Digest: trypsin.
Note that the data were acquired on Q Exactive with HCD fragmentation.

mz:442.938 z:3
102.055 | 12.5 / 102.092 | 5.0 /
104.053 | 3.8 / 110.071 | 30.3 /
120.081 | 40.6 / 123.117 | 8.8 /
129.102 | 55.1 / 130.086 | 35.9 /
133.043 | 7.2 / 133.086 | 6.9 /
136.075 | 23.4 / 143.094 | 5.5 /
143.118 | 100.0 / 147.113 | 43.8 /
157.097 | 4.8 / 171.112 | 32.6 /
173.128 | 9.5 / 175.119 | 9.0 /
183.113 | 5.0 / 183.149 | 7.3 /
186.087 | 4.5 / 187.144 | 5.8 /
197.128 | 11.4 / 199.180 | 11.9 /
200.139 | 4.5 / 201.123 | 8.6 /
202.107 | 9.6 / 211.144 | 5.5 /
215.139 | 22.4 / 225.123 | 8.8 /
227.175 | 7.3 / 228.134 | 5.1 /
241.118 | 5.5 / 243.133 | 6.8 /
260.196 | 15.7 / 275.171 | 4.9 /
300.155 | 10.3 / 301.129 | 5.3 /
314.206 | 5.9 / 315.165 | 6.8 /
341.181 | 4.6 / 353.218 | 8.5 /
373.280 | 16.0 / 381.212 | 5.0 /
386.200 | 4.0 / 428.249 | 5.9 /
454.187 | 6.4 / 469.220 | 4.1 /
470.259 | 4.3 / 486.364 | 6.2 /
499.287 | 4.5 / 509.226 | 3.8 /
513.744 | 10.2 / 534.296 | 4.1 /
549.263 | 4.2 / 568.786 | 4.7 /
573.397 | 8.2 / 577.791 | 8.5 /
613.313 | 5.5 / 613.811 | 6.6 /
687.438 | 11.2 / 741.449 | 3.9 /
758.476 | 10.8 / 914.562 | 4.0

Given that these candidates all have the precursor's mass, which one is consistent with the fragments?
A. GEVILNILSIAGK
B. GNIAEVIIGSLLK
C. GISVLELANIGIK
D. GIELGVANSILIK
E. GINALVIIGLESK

Choose D, GIELGVANSILIK. Count the b and y ions that match: 2 for A, 4 for B, 3 for C, 12 for D and 2 for E.

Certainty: 99%
Ion assignments: immonium E = 102.055; y_1-H2O = 129.102; y_1-NH3 = 130.086; a_2 = 143.118; y_1 = 147.113; internal GV = 157.097; b_2 = 171.112; internal SI-CO = 173.128; internal SI-H2O = 183.113; internal AN = 186.087; y_3++ = 187.144; internal IL-CO = 199.180; internal SI = 201.123; internal IE-CO = 215.139; internal IE-H2O = 225.123; internal IL = 227.175; internal GVA = 228.134; internal IE = 243.133; y_2 = 260.196; b_3 = 300.155; internal SIL = 314.206; internal NSI = 315.165; y_3 = 373.280; internal ANSI = 386.200; internal NSIL = 428.249; b_5 = 470.259; y_4 = 486.364; y_5 = 573.397; y_6 = 687.438; y_7-NH3 = 741.449; y_7 = 758.476; y_9 = 914.562